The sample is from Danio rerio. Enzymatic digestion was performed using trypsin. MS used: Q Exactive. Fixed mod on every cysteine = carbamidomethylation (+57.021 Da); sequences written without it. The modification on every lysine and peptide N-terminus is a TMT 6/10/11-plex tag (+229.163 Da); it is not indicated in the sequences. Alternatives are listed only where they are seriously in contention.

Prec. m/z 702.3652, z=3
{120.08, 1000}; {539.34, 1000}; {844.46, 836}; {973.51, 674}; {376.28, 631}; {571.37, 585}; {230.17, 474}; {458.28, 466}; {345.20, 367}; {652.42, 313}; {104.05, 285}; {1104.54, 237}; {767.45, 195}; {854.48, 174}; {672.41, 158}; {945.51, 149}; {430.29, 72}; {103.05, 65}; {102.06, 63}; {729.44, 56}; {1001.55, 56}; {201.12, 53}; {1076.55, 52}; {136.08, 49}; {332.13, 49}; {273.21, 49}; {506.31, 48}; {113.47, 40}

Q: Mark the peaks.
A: 120.08 [imm(F)], 539.34 [y(2)], 844.46 [b(6)], 973.51 [b(7)], 376.28 [y(1)], 571.37 [b(3)], 230.17 [whole tag], 458.28 [b(2)], 345.20 [b(1)], 652.42 [y(3)], 104.05 [imm(M)], 1104.54 [b(8)], 767.45 [y(4)], 854.48 [y(5)], 672.41 [b(4)], 945.51 [a(7)], 430.29 [a(2)], 102.06 [imm(E)], 729.44 [b(5)], 1001.55 [y(6)], 1076.55 [a(8)], 136.08 [imm(Y)]

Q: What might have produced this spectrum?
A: DIITGDEMFSDIYK
Certainty: almost certain, 99%

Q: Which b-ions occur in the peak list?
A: b1, b2, b3, b4, b5, b6, b7 and b8.

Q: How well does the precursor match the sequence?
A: The calculated m/z equals 702.3674; accordingly, the error equals -3.1 ppm.